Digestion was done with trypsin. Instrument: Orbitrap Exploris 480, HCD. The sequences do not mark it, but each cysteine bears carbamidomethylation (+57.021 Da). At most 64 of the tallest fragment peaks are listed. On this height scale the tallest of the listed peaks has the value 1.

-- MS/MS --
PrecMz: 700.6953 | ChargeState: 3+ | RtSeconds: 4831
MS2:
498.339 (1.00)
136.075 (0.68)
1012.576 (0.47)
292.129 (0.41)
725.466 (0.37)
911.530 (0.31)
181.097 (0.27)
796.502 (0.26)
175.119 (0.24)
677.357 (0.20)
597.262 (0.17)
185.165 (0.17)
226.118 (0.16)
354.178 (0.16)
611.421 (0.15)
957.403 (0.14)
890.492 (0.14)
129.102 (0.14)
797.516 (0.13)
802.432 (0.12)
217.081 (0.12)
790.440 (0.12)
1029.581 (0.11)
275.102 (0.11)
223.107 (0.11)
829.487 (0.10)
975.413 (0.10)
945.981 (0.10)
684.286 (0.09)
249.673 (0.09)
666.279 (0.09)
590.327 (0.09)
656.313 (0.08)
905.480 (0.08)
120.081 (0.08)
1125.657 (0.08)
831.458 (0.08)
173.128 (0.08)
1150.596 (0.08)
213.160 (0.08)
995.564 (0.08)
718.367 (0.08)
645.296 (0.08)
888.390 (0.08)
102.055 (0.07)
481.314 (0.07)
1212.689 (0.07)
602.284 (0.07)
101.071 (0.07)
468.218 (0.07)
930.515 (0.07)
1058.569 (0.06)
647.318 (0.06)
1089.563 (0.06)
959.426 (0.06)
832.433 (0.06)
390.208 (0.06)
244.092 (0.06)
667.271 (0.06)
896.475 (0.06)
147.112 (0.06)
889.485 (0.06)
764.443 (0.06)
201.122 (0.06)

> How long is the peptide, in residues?
Residues: 18.

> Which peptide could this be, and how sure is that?
YQPQQNESITDANIPLIR
P(correct): 99%

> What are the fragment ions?
y1+	175.12
y4+	498.34
y4++	249.67
y5+	611.42
y6+	725.47
y7+	796.50
y8+	911.53
y9+	1012.58
y10+	1125.66
y11+	1212.69
b2+	292.13
b5+	645.30
b7+	888.39
b8+	975.41
y4-NH3+	481.31
b2-NH3+	275.10
b8-H2O+	957.40
int SI-CO	173.13
int SI	201.12
int ES	217.08
int QP	226.12
int NE	244.09
int QPQ	354.18
int PQQN	468.22
int PQQNE	597.26
imm Q	101.07
imm E	102.06
imm Y	136.08

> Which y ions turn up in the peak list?
y1, y4, y5, y6, y7, y8, y9, y10 and y11.

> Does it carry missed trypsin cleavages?
None present.

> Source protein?
RagB/SusD family nutrient uptake outer membrane protein (DWX27_19525, A0AAQ0RR61, Bacteroides intestinalis), residues 340 to 357 (shared; other genes: 2).

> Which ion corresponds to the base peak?
m/z 498.339 corresponds to y4+, i.e. the last 4 residues (PLIR), charge 1+.